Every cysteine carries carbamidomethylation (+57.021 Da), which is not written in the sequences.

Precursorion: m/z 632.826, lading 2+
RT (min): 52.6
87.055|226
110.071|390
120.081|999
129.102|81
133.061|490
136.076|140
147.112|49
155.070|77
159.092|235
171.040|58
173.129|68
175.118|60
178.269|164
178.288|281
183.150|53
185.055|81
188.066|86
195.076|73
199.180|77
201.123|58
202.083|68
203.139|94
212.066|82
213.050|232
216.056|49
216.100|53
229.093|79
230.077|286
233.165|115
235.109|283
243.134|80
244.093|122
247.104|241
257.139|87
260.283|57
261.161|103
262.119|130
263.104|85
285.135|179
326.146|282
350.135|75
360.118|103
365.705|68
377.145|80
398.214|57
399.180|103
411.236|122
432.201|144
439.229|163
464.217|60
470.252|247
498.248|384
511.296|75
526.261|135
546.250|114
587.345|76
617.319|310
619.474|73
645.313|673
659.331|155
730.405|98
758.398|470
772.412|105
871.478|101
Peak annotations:
- 87.055: Imm-N
- 110.071: Imm-H
- 120.081: Imm-F
- 133.061: y1
- 229.093: y2-H2O
- 230.077: y2-NH3
- 233.165: internal-FI-CO
- 247.104: y2
- 257.139: internal-FH-CO
- 261.161: internal-FI
- 262.119: internal-NF
- 285.135: internal-FH
- 377.145: y3-NH3
- 399.180: internal-NFH
- 432.201: internal-FHF
- 470.252: a4
- 498.248: b4
- 617.319: a5
- 645.313: b5
- 730.405: a6
- 758.398: b6
- 871.478: b7
Candidates:
* VNFHFILFNN: very strong, 99%
Modified residues: none
Chemical formula: C62H85N15O14
Share of listed intensity explained: 57%
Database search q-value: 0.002
Observed mass: 1263.637 Da
Residues the ladder does not order: V1-H4

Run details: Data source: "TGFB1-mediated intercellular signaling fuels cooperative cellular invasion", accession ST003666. The sample was obtained from Homo sapiens. Sample conditions: material: conditioned medium; strain: follower subpopulation. Protein cleavage by trypsin. Which instrument and fragmentation? Thermo Orbitrap Fusion Lumos Tribrid and HCD.